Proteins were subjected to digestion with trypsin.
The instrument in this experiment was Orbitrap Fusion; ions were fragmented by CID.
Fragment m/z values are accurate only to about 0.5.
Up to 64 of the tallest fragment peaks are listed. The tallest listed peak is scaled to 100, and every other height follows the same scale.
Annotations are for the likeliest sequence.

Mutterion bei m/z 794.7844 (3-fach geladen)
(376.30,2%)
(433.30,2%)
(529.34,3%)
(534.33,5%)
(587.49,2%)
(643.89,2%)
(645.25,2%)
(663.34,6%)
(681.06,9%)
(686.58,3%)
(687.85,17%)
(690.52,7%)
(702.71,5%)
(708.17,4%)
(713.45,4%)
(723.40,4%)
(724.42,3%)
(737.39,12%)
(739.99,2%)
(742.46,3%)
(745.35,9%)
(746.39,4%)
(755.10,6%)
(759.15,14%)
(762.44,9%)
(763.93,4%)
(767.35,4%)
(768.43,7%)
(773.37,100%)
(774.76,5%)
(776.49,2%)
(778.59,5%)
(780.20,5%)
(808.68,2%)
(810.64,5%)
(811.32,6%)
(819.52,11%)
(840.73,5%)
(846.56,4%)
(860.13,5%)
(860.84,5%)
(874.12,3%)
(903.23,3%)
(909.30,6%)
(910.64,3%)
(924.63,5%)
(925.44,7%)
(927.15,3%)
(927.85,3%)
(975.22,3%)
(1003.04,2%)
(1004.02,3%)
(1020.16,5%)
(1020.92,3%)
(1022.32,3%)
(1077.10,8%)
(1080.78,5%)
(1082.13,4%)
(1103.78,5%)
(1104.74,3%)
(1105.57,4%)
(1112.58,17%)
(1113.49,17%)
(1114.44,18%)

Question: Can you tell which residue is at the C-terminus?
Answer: K = lysine.

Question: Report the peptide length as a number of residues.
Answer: 15 residues long.

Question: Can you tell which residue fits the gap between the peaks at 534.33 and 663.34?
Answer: The peaks are 129.01 apart, matching glutamate (E) with residue mass 129.04.

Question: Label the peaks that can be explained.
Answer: 376.30: y1, 433.30: y2, 534.33: y3, 663.34: y4, 762.44: y5, 690.52: y8^2+, 755.10: y9^2+, 819.52: y10^2+, 529.34: b3, 745.35: b5, 737.39: b9^2+, 681.06: b8^2+ or y14^3+, 746.39: b5 isotope

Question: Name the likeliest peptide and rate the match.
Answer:
  [TMT6plex]-LGETDEEK[TMT6plex]LFVETGK[TMT6plex] (near certain)

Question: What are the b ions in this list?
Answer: b3, b5 and b9.

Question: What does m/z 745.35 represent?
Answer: At m/z 745.35 the ion is b5, which denotes the first 5 residues (LGETD), charge 1+.